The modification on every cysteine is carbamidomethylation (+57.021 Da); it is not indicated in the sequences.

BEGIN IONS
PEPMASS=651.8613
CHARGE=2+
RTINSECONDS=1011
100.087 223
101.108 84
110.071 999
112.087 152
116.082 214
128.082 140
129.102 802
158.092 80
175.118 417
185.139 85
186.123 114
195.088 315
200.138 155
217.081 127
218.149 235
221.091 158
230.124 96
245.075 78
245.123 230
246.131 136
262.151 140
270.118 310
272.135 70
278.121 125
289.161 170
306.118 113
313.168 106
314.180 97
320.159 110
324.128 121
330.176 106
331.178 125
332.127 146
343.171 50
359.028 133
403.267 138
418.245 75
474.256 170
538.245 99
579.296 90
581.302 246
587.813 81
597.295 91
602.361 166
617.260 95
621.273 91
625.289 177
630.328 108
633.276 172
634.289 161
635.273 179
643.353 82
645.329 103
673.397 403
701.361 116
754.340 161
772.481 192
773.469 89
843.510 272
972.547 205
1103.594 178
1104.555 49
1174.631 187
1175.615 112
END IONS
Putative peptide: KAMEAVAAQGKAK
Confidence in the match: secure
Elemental formula: C55H99N17O17S
Theoretical neutral mass: 1301.7126 Da
Matched intensity: 36%
Order not shown by the fragments: A8-Q9, G10-K11, A12-K13
Peak identities:
y1-H2O: 129.102
y7: 673.397
y9: 843.510
y2: 218.149
y10: 972.547
y8: 772.481
y12: 1174.631
y11: 1103.594
y6: 602.361
b2: 200.138
internal AME: 332.127
y4: 403.267
b3: 331.178
b7: 701.361
b6: 630.328
b3-H2O: 313.168
internal QGK: 314.180
y12-NH3++: 579.296
a1: 101.108
prec-NH3++: 643.353
y12++: 587.813

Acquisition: Species sampled: Homo sapiens. Sample details: strain: A549; material: cells; extract: PGAM1 immunoprecipitate, in-gel digest. The peptides come from proteins digested with trypsin. Data were collected with HCD fragmentation on Q Exactive HF.